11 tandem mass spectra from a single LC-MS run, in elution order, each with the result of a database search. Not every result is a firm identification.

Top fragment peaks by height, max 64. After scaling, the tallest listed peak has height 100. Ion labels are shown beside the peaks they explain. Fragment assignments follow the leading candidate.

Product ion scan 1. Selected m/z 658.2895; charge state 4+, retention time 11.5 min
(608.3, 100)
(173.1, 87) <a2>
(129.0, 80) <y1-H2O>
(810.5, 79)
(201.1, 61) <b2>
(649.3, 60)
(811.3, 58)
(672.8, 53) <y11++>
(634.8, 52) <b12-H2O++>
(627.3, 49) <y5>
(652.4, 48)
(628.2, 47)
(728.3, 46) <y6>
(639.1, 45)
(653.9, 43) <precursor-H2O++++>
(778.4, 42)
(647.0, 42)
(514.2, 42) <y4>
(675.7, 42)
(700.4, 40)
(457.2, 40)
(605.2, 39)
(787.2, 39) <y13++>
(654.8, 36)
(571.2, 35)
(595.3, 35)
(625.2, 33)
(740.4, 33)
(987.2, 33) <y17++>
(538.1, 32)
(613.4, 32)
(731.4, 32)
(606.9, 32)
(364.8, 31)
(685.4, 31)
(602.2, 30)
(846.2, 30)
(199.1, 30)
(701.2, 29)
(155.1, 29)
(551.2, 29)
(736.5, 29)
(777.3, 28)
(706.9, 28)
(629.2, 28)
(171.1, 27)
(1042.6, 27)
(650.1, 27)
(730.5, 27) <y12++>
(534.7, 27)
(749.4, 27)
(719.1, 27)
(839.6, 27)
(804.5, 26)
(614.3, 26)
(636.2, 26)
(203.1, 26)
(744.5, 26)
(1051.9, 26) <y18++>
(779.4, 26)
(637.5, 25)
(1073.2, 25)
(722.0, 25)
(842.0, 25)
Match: AEPTEEGN[+0.9840]NNNDEKETETIETHK 35% / AEPTEEGNNN[+0.9840]NDEKETETIETHK 30% / AEPTEEGNN[+0.9840]NNDEKETETIETHK 25% / AEPTEEGNNNN[+0.9840]DEKETETIETHK 5%
Too few site-determining ions to place the modification firmly.
Organism: Drosophila melanogaster
Precursor neutral mass: 2629.129 Da

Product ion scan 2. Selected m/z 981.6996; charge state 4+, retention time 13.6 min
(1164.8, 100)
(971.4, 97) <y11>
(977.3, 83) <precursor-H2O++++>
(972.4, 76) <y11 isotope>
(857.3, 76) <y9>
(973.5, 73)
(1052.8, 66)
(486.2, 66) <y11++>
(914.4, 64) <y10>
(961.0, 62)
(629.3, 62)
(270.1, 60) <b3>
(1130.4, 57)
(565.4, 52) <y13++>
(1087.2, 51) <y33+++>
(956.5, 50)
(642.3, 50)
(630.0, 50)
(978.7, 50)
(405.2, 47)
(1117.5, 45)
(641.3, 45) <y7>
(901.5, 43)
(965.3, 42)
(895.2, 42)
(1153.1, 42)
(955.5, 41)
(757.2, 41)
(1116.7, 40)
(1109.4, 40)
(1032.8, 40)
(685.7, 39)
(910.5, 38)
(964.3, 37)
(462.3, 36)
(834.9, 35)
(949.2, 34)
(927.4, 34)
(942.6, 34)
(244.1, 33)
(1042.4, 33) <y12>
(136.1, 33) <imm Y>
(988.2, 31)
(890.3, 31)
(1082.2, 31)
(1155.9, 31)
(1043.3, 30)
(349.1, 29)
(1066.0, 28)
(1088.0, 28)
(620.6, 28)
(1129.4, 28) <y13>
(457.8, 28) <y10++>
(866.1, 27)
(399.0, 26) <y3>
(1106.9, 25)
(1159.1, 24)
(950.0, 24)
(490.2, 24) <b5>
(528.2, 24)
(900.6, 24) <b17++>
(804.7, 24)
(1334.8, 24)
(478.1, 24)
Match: VGLYGSSPSNPHPQQHLM[+15.9949]SSSTGSNVQSAGGTDGGGASHR with an M+1 precursor 80% / none of these 20%
Precursor neutral mass: 3922.769 Da (M+1 peak)

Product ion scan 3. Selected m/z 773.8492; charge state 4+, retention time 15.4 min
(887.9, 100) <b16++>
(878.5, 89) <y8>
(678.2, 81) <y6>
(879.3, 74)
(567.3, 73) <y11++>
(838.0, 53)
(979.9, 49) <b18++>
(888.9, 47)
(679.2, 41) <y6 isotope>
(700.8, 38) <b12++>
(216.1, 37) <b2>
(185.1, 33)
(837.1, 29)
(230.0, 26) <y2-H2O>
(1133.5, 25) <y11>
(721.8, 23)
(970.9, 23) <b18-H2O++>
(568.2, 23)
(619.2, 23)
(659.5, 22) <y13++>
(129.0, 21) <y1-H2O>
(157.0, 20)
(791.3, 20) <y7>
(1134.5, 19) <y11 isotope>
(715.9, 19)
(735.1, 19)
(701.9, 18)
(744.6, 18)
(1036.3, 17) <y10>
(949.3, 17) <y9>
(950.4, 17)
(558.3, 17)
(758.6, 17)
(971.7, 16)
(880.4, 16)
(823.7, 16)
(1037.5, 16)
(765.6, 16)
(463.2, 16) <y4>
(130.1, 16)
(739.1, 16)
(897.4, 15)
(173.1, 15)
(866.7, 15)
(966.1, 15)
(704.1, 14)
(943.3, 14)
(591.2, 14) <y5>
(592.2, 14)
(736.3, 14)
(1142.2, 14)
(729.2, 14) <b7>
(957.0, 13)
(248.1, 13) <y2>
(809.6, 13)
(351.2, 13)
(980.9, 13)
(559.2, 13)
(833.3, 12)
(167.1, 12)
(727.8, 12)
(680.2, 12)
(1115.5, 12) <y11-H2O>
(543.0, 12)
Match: SQSSSDHEHIEYSGETPSPSASLSQSQTK with an M+1 precursor 99%
Formula: C126H195N37O54
Organism: Drosophila melanogaster
Precursor neutral mass: 3091.368 Da (M+1 peak)

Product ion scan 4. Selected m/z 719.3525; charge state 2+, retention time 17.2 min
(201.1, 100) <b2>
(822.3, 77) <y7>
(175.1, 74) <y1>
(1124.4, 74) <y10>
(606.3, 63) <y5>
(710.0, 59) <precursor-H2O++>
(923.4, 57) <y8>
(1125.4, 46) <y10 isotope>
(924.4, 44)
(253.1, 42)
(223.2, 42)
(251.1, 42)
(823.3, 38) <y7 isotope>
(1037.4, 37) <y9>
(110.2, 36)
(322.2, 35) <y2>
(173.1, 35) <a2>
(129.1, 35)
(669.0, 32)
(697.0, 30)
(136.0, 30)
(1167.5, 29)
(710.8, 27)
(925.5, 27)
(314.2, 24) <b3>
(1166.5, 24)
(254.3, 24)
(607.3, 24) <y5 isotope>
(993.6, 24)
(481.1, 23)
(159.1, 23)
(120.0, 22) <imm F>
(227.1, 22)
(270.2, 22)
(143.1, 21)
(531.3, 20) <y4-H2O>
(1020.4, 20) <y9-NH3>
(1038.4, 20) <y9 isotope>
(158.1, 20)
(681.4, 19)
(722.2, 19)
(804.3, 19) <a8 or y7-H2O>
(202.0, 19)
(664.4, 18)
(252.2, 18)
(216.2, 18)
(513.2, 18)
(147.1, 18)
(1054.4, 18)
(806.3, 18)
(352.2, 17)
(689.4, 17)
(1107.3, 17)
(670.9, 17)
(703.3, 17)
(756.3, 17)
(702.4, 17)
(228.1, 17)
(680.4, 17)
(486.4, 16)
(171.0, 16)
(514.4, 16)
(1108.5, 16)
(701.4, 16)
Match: AEISNTTN[+0.9840]GQVFR 98%
Formula: C60H96N18O23
Organism: Drosophila melanogaster
Precursor neutral mass: 1436.690 Da

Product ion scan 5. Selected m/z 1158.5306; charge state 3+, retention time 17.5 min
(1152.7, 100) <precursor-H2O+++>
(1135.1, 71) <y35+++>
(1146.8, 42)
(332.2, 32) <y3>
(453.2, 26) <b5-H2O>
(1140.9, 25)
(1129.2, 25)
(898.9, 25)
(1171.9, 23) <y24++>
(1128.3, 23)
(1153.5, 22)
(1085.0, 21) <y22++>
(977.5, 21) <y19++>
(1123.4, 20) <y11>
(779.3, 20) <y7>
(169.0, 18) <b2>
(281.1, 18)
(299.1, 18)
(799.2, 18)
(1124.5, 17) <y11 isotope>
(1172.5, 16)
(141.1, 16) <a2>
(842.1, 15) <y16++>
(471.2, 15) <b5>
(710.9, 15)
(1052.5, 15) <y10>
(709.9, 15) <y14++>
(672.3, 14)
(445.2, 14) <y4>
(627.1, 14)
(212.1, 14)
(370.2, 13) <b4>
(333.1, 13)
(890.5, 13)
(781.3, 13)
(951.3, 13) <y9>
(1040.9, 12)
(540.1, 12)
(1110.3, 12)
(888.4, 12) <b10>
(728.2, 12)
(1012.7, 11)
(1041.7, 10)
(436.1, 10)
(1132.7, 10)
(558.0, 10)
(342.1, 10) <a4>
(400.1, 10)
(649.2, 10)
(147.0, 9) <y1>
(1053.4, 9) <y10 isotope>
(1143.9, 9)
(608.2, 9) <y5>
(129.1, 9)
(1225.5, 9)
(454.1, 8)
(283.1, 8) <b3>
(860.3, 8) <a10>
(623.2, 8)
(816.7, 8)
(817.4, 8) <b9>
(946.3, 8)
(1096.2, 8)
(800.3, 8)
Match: APNSTSSTAANESSSGAGVN[+0.9840]TYGHTATTAGNYLGQK 45% / APNSTSSTAANESSSGAGVNTYGHTATTAGNYLGQK with an M+1 precursor 20% / APNSTSSTAAN[+0.9840]ESSSGAGVNTYGHTATTAGNYLGQK 15% / none of these 20%
Organism: Drosophila melanogaster
Precursor neutral mass: 3472.570 Da

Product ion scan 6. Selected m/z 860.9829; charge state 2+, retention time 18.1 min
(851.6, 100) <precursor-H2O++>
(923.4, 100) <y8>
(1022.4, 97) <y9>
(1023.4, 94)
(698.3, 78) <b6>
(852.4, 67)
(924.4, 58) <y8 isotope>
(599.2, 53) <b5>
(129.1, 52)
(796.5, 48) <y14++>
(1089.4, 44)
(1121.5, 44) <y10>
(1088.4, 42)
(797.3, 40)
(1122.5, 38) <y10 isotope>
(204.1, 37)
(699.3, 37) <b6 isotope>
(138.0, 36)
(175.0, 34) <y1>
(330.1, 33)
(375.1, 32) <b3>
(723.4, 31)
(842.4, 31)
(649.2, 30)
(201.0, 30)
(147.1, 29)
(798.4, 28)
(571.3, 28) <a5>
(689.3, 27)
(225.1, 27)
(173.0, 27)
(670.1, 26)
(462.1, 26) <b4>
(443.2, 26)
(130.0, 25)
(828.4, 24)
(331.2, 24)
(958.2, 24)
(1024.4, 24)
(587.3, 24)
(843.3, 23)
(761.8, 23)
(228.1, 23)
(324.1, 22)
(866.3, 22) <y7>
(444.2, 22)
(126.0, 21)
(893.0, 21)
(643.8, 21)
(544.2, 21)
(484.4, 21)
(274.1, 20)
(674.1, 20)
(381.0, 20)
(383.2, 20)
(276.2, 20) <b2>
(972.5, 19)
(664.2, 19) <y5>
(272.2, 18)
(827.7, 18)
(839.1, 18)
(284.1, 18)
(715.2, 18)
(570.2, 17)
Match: KFVSHVVGTTFQTIR with an M+1 precursor 99%
Formula: C79H126N22O21
Organism: Drosophila melanogaster
Precursor neutral mass: 1719.951 Da (M+1 peak)

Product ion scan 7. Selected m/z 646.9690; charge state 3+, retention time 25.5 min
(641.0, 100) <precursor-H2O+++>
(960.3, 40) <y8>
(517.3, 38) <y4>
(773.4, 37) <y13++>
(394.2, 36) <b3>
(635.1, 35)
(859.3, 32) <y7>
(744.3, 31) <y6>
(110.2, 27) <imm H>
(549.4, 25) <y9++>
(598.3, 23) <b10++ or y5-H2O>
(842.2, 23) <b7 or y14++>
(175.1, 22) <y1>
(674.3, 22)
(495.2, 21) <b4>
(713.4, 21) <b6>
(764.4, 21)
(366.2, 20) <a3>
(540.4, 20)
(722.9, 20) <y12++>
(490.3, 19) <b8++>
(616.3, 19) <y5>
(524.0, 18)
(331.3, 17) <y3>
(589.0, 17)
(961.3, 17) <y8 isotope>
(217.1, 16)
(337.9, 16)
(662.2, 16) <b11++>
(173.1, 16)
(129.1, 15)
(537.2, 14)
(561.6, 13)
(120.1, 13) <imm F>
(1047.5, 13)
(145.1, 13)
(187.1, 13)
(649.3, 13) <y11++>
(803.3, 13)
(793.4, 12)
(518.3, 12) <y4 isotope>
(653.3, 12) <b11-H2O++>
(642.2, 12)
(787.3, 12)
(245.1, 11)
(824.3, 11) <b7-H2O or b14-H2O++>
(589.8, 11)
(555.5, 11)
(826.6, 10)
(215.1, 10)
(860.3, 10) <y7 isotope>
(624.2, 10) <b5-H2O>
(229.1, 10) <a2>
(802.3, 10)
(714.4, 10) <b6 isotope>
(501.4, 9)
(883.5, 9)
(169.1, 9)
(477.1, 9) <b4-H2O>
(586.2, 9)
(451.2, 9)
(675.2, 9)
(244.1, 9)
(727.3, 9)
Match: C[+39.9949]LHTFAEHTDQVWGVR 65% / none of these 35%
Precursor neutral mass: 1937.885 Da

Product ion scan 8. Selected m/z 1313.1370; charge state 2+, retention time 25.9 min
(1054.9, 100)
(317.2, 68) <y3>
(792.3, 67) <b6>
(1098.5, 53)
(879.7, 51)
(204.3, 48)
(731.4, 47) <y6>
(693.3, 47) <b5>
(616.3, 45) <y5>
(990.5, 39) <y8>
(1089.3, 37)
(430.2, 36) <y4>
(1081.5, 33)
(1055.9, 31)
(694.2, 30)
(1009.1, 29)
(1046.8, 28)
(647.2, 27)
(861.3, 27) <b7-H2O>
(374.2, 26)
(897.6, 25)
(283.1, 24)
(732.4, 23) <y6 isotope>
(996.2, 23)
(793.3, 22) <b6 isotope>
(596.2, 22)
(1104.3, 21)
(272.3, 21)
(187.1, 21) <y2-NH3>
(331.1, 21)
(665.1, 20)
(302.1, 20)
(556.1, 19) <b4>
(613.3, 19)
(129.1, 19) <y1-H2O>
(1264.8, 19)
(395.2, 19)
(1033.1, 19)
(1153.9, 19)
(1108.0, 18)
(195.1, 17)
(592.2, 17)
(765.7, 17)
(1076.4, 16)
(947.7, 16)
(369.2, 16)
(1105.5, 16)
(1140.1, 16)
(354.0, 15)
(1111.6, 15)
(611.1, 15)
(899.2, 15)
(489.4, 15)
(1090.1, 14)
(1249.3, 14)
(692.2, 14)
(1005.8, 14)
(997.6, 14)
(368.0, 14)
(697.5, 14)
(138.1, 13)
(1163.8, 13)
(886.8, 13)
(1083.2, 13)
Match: WLQQHVSEQQQQNC[+57.0215]VDWLLGK with an M+1 precursor 80% / WLQQHVSEQQQQN[+0.9840]C[+57.0215]VDWLLGK 15%
Deamidation and a 13C precursor both add about 1 Da.
Organism: Drosophila melanogaster
Precursor neutral mass: 2624.259 Da (M+1 peak)

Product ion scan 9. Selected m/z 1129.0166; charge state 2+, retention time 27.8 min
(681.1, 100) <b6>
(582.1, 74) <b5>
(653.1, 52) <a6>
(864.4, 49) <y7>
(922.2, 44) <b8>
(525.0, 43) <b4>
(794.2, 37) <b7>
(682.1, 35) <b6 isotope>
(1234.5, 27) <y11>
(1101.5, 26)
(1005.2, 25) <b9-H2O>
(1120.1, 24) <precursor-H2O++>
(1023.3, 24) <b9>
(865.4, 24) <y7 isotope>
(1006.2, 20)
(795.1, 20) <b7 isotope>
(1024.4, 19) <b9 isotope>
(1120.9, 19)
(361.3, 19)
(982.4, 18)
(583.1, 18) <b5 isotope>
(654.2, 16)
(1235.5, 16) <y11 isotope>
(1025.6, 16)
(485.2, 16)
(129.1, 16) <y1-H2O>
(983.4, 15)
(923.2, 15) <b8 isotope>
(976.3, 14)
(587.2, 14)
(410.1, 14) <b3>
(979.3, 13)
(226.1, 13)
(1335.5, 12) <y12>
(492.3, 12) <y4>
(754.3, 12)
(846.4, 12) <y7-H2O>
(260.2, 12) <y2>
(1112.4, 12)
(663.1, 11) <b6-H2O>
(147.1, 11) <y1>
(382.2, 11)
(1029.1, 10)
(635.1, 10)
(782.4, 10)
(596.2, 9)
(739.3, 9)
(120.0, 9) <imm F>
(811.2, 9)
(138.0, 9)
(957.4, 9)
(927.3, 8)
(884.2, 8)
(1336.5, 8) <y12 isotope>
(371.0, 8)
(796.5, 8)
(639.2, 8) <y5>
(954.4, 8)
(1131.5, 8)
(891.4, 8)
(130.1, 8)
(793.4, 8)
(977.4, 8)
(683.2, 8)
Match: C[+39.9949]EHDGVLQTPSGEPQFMTIK 70% / none of these 30%
Precursor neutral mass: 2256.019 Da

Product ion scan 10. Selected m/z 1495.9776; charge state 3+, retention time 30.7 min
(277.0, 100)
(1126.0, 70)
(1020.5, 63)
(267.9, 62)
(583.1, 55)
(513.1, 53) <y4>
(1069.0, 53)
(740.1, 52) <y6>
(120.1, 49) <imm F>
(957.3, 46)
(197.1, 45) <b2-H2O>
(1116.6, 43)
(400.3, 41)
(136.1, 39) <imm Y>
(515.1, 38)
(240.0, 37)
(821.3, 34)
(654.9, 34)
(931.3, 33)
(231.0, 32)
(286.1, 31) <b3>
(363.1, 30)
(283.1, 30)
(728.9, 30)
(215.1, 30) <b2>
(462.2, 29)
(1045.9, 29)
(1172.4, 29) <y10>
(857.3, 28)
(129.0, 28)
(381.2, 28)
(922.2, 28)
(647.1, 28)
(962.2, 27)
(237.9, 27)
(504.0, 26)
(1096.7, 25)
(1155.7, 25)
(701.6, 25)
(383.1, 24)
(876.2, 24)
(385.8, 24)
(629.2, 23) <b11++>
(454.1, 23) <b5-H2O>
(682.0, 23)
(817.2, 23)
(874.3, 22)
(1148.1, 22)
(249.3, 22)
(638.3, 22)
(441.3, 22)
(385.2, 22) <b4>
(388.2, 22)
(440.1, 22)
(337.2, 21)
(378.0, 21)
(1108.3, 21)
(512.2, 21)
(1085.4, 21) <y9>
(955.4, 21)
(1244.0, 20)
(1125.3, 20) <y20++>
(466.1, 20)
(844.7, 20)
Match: ITAVSEPNRC[+57.0215]EYYFEFETPAAC[+57.0215]DSEAFQSESENLHDEL with an M+1 precursor 55% / none of these 45%
Precursor neutral mass: 4484.911 Da (M+1 peak)

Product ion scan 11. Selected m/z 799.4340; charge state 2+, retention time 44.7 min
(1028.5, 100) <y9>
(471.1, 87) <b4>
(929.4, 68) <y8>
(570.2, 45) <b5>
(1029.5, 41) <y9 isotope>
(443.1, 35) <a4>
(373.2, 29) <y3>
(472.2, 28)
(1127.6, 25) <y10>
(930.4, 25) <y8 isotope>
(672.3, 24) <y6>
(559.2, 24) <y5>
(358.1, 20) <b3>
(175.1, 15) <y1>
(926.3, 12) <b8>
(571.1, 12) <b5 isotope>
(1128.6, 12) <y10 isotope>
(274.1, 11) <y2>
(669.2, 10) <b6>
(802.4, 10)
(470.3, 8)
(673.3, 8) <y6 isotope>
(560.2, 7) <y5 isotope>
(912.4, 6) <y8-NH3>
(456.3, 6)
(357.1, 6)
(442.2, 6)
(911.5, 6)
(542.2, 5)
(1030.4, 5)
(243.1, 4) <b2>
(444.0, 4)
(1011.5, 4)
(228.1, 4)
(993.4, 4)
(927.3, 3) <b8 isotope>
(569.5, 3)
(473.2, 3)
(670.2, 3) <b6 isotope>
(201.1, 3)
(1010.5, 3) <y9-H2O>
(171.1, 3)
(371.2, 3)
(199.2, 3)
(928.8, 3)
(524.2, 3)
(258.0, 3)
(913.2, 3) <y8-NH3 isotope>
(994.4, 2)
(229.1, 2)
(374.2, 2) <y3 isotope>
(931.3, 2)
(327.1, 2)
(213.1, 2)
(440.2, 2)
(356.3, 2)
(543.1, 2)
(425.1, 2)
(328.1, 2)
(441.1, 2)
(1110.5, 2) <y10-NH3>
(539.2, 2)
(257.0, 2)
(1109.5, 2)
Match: C[+39.9949]VDLVVQELSVVVR 75% / none of these 25%
Precursor neutral mass: 1596.853 Da

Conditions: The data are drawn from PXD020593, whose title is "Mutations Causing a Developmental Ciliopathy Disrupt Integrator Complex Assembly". Species listed for the study: Drosophila melanogaster and Homo sapiens. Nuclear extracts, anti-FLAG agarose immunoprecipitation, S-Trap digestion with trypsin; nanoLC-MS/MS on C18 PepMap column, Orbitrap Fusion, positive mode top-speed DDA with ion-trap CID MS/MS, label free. Sample details: strain: S2. Peptides were produced with trypsin as the protease. The spectra were recorded on Orbitrap Fusion. The fragment scans are low resolution (about ±0.5 m/z).